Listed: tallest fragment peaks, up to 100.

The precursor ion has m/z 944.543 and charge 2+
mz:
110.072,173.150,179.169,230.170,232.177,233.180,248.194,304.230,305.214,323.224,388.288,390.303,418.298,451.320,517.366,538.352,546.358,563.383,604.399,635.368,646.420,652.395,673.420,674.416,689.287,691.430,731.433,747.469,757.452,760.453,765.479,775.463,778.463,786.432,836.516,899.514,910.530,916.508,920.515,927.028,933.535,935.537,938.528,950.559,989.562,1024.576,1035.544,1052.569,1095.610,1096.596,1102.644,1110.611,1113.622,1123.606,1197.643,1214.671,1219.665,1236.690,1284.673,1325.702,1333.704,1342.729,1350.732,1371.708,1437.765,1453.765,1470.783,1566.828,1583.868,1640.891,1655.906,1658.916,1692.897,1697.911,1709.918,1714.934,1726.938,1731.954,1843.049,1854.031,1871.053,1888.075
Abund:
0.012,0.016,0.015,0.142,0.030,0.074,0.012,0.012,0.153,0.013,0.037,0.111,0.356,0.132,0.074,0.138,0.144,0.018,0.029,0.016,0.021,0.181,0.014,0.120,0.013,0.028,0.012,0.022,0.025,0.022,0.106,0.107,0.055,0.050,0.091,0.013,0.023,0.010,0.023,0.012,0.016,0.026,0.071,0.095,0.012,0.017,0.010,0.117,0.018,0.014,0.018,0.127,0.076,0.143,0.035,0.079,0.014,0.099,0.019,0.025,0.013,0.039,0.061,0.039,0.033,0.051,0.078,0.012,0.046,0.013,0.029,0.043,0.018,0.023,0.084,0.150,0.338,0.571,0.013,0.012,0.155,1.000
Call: (tmtpro)-LQQTYNALNSK(tmtpro)
How sure: confident, 99%
Explained intensity: 62%
Bond coverage: 10 of 10
Source protein: Ras GTPase-activating-like protein IQGAP1 isoform X1 (IQGAP1, A0A9F2WI77)
Location: 1455-1465
Taxon: Python bivittatus
Measured neutral mass: 1887.071 Da
Fragment ions: 305.214 is cleaved tag, 390.303 is a1, 418.298 is b1, 451.320 is y1, 538.352 is y2, 546.358 is b2, 635.368 is y3-NH3, 646.420 is a3, 652.395 is y3, 674.416 is b3, 747.469 is y4-H2O, 757.452 is b4-H2O, 765.479 is y4, 775.463 is b4, 836.516 is y5, 910.530 is a5, 920.515 is b5-H2O, 933.535 is y6-NH3, 935.537 is prec-H2O++, 938.528 is b5, 950.559 is y6, 1024.576 is a6, 1035.544 is b6-NH3, 1052.569 is b6, 1095.610 is y7-H2O, 1096.596 is y7-NH3, 1113.622 is y7, 1123.606 is b7, 1197.643 is y8-NH3, 1214.671 is y8, 1219.665 is b8-NH3, 1236.690 is b8, 1325.702 is y9-NH3, 1333.704 is b9-NH3, 1342.729 is y9, 1350.732 is b9, 1437.765 is b10, 1453.765 is y10-NH3, 1470.783 is y10, 1888.075 is prec

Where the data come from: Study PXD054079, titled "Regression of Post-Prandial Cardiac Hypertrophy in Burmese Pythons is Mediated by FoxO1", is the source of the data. The sample comes from Python bivittatus. Protease for the digest: trypsin. Measurements were performed with Q Exactive HF-X as the instrument. These are deconvoluted peaks, so an ion of higher charge, the precursor included, can appear at its 1+ m/z.